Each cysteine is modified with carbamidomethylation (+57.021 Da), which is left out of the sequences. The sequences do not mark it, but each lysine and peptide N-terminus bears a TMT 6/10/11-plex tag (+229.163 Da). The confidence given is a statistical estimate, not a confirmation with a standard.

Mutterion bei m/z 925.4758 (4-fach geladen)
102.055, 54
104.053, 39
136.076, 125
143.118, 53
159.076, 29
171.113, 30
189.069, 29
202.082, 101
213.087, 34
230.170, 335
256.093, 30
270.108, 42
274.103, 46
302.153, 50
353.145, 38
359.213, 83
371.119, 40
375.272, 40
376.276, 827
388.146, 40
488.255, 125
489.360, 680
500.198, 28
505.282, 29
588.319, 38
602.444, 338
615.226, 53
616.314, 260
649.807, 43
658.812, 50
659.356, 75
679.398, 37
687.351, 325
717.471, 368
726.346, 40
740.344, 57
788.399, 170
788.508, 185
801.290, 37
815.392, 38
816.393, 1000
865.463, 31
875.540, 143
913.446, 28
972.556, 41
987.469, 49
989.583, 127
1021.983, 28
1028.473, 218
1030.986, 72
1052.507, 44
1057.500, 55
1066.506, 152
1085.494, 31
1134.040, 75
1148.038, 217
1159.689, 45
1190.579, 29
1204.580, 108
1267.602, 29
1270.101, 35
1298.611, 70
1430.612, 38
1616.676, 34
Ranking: {"EEQAEPDGTEDADKSAYLMGLNSADLLK isolated at M+1": "99%"}
Molecular formula: C150[13C]12H260N35[15N]3O57S; Calculated monoisotopic mass: 3696.8649 Da; Share of listed intensity explained: 92%; Bond coverage: 24 of 27
Identified fragments:
102.06 immonium E
104.05 immonium M
136.08 immonium Y
143.12 int GL-CO
159.08 int GT
171.11 int GL
189.07 int MG
202.08 int NS
213.09 int PD
230.17 whole tag
256.09 int DGT-H2O
270.11 int PDG
274.10 int DGT
302.15 int LMG
359.21 b1
376.28 y1
388.15 int NSAD
488.26 b2
489.36 y2
500.20 int PDGTE
588.32 a3
602.44 y3
615.23 int PDGTED
616.31 b3
659.36 a4
679.40 int KSAY
687.35 b4
717.47 y4
788.40 a5
788.51 y5
816.39 b5
875.54 y6
913.45 b6
972.56 y7-NH3
987.47 b14^2
989.58 y7
1021.98 b15-H2O^2
1028.47 b7
1030.99 b15^2
1057.50 b16-H2O^2
1066.51 b16^2
1085.49 b8
1148.04 b17^2
1159.69 y9
1204.58 b18^2
1270.10 b19^2
1298.61 b20^2
1430.61 b11
1616.68 b13

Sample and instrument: This one is from Mus musculus. Digest: trypsin. The measurements used Q Exactive HF as the mass spectrometer and HCD for fragmentation.